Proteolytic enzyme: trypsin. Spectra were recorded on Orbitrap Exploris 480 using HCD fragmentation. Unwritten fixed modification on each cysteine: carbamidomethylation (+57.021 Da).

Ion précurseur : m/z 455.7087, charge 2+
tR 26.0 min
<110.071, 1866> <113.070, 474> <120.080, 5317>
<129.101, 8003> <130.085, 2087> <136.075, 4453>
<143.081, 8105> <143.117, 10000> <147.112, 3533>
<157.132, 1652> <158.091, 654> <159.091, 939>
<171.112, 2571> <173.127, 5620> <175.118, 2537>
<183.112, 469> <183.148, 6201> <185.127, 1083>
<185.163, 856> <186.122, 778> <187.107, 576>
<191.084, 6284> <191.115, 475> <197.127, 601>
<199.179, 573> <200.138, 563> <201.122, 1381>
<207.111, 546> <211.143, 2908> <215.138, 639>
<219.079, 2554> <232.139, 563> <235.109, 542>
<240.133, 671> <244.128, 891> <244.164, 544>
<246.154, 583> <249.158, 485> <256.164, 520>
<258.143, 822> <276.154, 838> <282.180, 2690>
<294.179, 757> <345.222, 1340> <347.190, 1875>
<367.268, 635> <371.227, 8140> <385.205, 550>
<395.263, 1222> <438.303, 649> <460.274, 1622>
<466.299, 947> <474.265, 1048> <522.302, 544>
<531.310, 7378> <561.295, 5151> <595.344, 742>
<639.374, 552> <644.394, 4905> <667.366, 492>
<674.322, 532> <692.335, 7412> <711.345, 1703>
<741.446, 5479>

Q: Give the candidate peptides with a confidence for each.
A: SMMSELGR
Chance of being right: 99%

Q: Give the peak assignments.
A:
  158.091 y1-NH3+
  175.118 y1+
  191.084 a2+
  219.079 b2+
  232.139 y2+
  345.222 y3+
  474.265 y4+
  561.295 y5+
  674.322 y6-H2O+
  692.335 y6+

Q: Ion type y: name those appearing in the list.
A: y1, y2, y3, y4, y5 and y6.